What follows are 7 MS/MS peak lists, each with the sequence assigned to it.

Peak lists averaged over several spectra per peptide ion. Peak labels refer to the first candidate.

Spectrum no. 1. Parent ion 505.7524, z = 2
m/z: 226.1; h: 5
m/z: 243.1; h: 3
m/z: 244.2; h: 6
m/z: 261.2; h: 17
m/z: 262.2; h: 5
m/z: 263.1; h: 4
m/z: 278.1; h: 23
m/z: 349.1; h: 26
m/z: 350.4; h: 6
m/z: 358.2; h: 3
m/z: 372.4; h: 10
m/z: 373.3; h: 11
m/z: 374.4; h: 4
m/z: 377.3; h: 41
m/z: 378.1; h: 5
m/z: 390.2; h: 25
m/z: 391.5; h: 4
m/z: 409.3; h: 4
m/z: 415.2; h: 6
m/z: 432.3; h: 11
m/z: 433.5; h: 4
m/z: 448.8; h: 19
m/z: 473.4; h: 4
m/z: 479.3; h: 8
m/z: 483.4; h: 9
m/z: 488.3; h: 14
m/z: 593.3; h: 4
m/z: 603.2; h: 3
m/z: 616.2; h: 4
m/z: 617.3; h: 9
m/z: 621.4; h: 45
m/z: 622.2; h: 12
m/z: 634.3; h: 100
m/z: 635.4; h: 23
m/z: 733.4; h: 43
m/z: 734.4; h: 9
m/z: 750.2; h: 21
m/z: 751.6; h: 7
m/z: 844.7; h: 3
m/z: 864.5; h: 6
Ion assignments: 261.2 = y2; 390.2 = y3; 634.3 = y5; 733.4 = y6; 448.8 = y7++; 278.1 = b3; 377.3 = b4; 621.4 = b6; 864.5 = b8; 244.2 = y2-NH3; 617.3 = y5-NH3; 593.3 = a6; 378.1 = b4 M+1; 635.4 = y5 M+1; 734.4 = y6 M+1
Possible identities:
1) GGYVMLENK - 99%
Modifications: none; Monoisotopic mass: 1009.4903 Da; Protein match: Probable transketolase (SPBC2G5.05, Q9URM2); Taxon: Schizosaccharomyces pombe

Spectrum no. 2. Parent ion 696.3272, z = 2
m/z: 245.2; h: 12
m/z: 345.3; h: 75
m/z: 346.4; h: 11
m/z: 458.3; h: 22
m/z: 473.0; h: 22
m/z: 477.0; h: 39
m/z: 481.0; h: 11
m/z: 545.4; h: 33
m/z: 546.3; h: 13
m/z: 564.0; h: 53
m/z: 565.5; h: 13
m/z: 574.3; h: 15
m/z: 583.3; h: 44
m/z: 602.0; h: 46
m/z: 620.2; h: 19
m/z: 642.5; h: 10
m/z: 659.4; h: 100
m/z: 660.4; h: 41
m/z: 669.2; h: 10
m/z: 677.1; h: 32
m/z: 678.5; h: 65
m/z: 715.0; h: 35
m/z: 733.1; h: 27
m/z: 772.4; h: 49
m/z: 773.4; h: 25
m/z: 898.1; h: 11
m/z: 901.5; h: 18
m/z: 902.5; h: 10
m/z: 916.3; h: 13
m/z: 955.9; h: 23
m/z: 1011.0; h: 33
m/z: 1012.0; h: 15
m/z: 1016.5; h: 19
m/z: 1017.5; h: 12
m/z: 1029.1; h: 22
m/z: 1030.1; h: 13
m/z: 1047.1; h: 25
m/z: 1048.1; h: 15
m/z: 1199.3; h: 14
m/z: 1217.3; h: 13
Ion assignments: 345.3 = y3; 458.3 = y4; 545.4 = y5; 659.4 = y6; 772.4 = y7; 901.5 = y8; 1016.5 = y9; 574.3 = y10++; 245.2 = b2; 620.2 = b5; 565.5 = y10-H2O++; 473.0 = b4-H2O; 916.3 = b8-H2O; 546.3 = y5 M+1; 660.4 = y6 M+1; 773.4 = y7 M+1; 902.5 = y8 M+1; 1017.5 = y9 M+1
Possible identities:
1) EDMDEINSIGIR - 99%
Modifications: none; Monoisotopic mass: 1390.6398 Da; Protein match: Uncharacterized oxidoreductase C26F1.07 (SPAC26F1.07, Q10494); Taxon: Schizosaccharomyces pombe

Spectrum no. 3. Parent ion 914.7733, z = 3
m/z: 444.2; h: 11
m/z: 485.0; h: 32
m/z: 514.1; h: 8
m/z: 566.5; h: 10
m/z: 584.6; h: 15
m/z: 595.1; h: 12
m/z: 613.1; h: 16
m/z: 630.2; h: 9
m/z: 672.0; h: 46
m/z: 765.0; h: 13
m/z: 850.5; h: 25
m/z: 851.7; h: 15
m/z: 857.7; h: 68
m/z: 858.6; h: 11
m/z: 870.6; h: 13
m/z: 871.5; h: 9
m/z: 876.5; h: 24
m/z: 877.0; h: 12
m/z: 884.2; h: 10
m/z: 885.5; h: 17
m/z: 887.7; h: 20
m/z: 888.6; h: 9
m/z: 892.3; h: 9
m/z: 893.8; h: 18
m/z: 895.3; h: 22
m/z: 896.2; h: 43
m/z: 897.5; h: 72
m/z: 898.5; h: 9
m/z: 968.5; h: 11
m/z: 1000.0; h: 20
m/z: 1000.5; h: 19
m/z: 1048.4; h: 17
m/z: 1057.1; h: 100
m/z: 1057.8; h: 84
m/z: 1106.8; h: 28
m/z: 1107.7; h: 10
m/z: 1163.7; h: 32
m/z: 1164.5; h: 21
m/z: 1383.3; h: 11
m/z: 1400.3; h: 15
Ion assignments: 584.6 = y5; 968.5 = y9; 485.0 = y9++; 672.0 = y12++; 765.0 = y13++; 850.5 = y15++; 1000.0 = y18++; 1057.1 = y19++; 1106.8 = y20++; 1163.7 = y21++; 857.7 = y23+++; 876.5 = y24+++; 630.2 = b6; 514.1 = b5-NH3; 897.5 = b9-H2O; 566.5 = y10++ or y5-H2O; 898.5 = b9-H2O M+1
Possible identities:
1) DGPM[Oxidation]NVNGNQGNWPNYPSSIRPLAK - 90%
Modifications: oxidation on M4; Monoisotopic mass: 2741.2980 Da; Protein match: Catalase (cta1, P55306); Taxon: Schizosaccharomyces pombe

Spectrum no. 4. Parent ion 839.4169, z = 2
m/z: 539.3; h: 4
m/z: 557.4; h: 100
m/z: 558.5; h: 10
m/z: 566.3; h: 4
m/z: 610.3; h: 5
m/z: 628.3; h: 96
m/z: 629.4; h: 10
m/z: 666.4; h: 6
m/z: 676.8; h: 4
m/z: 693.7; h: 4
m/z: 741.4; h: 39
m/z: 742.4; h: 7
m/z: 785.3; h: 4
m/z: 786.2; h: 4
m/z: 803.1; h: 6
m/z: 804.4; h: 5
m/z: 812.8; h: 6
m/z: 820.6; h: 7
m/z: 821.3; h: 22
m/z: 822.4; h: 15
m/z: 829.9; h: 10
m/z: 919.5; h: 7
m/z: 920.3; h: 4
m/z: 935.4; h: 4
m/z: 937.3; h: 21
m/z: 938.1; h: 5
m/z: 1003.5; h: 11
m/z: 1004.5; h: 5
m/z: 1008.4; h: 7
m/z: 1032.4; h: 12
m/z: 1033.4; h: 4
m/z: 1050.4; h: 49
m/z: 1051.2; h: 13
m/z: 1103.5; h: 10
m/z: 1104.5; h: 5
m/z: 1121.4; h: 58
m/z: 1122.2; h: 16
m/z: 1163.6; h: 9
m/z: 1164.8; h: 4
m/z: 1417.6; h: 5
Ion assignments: 557.4 = y6; 628.3 = y7; 741.4 = y8; 1003.5 = y10; 1163.6 = y11; 937.3 = b8; 1050.4 = b9; 1121.4 = b10; 1417.6 = b13; 539.3 = y6-H2O; 610.3 = y7-H2O; 821.3 = b7-NH3; 919.5 = b8-H2O; 1032.4 = b9-H2O; 1103.5 = b10-H2O; 558.5 = y6 M+1; 629.4 = y7 M+1; 742.4 = y8 M+1; 822.4 = b7-NH3 M+1; 1004.5 = y10 M+1
Possible identities:
1) ALDSQC[Carbamidomethyl]YVIAPAQGGK - 90%
Modifications: carbamidomethylation on C6; Monoisotopic mass: 1676.8192 Da; Protein match: Probable hydrolase nit2 (nit2, O94660); Taxon: Schizosaccharomyces pombe

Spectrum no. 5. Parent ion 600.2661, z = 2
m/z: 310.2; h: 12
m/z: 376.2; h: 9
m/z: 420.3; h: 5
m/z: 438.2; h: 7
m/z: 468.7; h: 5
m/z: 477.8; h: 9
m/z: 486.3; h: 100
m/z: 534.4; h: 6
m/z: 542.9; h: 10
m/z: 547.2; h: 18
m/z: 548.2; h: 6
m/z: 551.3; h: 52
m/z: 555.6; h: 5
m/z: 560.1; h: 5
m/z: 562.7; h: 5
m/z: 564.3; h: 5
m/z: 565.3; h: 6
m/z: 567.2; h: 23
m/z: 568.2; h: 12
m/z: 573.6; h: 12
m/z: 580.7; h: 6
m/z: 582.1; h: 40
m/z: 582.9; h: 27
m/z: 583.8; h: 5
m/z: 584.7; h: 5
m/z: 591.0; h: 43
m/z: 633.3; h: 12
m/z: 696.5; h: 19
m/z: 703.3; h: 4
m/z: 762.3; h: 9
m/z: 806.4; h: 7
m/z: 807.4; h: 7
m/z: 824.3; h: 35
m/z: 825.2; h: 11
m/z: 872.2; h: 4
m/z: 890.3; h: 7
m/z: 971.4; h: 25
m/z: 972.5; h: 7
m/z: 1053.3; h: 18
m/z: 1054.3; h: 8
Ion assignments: 310.2 = y2; 438.2 = y3; 567.2 = y4; 696.5 = y5; 824.3 = y6; 971.4 = y7; 486.3 = y7++; 542.9 = y8++; 376.2 = b3; 633.3 = b5; 762.3 = b6; 890.3 = b7; 1053.3 = b8; 420.3 = y3-H2O; 806.4 = y6-H2O; 807.4 = y6-NH3; 872.2 = b7-H2O; 591.0 = parent-H2O++; 825.2 = y6 M+1; 972.5 = y7 M+1; 1054.3 = b8 M+1
Possible identities:
1) DIM[Oxidation]QEEQYK - 99%
Modifications: oxidation on M3; Monoisotopic mass: 1198.5176 Da; Protein match: ATP-dependent helicase fft2 (fft2, O74842); Taxon: Schizosaccharomyces pombe

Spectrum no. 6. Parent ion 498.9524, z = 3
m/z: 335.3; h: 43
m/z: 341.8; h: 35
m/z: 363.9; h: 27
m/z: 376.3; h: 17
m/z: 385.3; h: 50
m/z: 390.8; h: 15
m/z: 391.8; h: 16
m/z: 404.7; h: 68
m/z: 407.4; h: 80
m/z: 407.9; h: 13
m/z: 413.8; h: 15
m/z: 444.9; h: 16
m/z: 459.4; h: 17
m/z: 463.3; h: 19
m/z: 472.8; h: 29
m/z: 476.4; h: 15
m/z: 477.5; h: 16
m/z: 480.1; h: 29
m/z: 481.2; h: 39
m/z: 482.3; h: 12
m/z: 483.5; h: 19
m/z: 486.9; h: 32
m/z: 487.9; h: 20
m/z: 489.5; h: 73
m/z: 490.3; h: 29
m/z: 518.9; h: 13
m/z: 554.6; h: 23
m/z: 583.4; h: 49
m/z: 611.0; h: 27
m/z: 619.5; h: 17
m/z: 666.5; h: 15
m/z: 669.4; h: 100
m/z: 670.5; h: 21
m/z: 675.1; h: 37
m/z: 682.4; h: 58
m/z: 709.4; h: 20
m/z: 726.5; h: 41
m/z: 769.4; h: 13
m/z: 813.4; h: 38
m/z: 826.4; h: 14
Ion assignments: 459.4 = y4; 669.4 = y6; 335.3 = y6++; 726.5 = y7; 363.9 = y7++; 813.4 = y8; 407.4 = y8++; 583.4 = b6; 682.4 = b7; 341.8 = b7++; 769.4 = b8; 385.3 = b8++; 826.4 = b9; 413.8 = b9++; 518.9 = b11++; 554.6 = b12++; 611.0 = b13++; 675.1 = b14++; 376.3 = b8-H2O++; 670.5 = y6 M+1
Possible identities:
1) HLGAFGVSGPLALQK - 99%
Modifications: none; Monoisotopic mass: 1493.8354 Da; Protein match: Uncharacterized ABC transporter ATP-binding protein C29A3.09c (SPBC29A3.09c, O59672); Taxon: Schizosaccharomyces pombe

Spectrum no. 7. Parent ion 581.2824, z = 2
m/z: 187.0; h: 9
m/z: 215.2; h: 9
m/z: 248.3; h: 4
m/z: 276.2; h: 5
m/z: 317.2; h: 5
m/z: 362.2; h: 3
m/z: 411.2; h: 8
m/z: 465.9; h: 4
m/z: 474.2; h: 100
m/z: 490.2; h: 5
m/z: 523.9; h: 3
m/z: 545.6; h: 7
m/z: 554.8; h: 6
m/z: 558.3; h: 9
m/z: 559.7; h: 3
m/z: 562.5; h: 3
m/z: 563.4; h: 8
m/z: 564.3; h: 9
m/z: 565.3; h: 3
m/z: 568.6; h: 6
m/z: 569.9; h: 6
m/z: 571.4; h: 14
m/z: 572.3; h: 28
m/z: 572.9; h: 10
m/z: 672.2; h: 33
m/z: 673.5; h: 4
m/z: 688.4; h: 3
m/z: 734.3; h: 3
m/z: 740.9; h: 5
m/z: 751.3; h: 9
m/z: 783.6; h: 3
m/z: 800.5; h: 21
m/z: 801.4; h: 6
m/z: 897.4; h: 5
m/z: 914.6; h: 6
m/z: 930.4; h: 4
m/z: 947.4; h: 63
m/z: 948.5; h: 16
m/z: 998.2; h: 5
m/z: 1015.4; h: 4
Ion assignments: 411.2 = y3; 558.3 = y4; 672.2 = y5; 800.5 = y6; 947.4 = y7; 474.2 = y7++; 523.9 = y8++; 215.2 = b2; 362.2 = b3; 490.2 = b4; 751.3 = b6; 1015.4 = b8; 930.4 = y7-NH3; 734.3 = b6-NH3; 897.4 = b7-NH3; 187.0 = a2; 572.3 = parent-H2O++; 801.4 = y6 M+1; 948.5 = y7 M+1
Possible identities:
1) DVFQNFYTK - 99%
Modifications: none; Monoisotopic mass: 1160.5502 Da; Protein match: Cullin-1 (cul1, O13790); Taxon: Schizosaccharomyces pombe

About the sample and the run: Sample: Schizosaccharomyces pombe. Peptides were fragmented with CID. Fragment masses are of low resolution, good to about 0.5 m/z.